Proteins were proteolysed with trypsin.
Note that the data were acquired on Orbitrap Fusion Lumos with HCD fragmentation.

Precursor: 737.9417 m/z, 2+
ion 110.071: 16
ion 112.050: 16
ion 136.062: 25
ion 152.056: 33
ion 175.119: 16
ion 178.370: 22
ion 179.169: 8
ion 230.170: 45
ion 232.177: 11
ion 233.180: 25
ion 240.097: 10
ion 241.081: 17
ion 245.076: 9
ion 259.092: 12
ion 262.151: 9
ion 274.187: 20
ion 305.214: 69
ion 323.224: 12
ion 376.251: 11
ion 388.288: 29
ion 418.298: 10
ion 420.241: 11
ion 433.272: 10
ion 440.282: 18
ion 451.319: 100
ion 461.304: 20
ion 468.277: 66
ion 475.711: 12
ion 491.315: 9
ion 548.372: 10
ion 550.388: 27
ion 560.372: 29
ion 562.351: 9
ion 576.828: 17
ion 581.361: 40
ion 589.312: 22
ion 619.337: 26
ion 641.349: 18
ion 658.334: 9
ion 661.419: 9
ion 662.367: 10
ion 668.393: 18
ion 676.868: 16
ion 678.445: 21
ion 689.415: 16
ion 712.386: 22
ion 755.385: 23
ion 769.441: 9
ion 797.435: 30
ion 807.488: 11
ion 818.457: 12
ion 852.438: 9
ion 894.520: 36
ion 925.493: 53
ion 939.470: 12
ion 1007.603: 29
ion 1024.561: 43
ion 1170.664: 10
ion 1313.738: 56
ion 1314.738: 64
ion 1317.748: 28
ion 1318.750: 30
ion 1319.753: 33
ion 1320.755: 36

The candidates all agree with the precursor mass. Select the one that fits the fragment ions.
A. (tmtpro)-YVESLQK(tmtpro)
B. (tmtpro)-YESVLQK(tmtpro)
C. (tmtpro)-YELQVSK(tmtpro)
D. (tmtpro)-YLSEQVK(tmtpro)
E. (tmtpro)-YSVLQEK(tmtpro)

D ((tmtpro)-YLSEQVK(tmtpro)). Totals of matched b and y ions: 4 for A, 4 for B, 4 for C, 12 for D and 4 for E.

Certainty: 0.99
Peak identities:
m/z 305.214: intact tag
m/z 440.282: a1+
m/z 451.319: y1+
m/z 468.277: b1+
m/z 550.388: y2+
m/z 581.361: b2+
m/z 661.419: y3-NH3+
m/z 668.393: b3+
m/z 678.445: y3+
m/z 769.441: a4+
m/z 797.435: b4+
m/z 807.488: y4+
m/z 894.520: y5+
m/z 925.493: b5+
m/z 1007.603: y6+
m/z 1024.561: b6+